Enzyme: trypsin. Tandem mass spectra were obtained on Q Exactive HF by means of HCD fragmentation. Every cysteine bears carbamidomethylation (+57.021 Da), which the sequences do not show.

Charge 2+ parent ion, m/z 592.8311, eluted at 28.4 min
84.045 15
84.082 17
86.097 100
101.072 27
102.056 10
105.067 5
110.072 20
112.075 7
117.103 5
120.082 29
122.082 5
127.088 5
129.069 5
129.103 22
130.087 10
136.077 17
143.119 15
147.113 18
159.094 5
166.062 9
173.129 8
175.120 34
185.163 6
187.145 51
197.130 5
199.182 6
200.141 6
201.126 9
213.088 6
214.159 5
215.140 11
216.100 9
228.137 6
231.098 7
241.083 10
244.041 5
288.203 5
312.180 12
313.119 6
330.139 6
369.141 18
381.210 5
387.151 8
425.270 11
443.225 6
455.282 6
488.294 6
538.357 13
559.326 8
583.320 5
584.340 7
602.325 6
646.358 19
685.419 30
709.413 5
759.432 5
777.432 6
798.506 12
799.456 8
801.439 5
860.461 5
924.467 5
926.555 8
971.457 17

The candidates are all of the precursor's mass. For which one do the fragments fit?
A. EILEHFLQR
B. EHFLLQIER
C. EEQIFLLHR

(C)
Count the b and y ions that match: 1 for A, 1 for B and 7 for C.

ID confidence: 0.99
Explained peaks:
84.045	imm E-H2O
86.097	imm L/I
101.072	imm Q
102.056	a1
110.072	imm H
120.082	imm F
175.120	y1
231.098	a2
241.083	b2-H2O
312.180	y2
369.141	b3-H2O
387.151	b3
425.270	y3
538.357	y4
685.419	y5
798.506	y6
926.555	y7